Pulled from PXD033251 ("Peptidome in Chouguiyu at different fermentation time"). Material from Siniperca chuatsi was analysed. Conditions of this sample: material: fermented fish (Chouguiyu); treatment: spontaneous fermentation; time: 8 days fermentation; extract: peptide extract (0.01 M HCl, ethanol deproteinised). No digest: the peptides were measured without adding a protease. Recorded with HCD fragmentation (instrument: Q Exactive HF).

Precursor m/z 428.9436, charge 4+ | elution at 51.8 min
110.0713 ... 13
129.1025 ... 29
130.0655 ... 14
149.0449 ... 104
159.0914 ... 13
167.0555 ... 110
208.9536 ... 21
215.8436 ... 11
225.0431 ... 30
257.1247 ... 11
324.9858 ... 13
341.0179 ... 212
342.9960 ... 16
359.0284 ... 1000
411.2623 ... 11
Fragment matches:
257.1247	y2
110.0713	immonium H
159.0914	immonium W
What it could be:
- TNWDDMEKIWHHT: 60%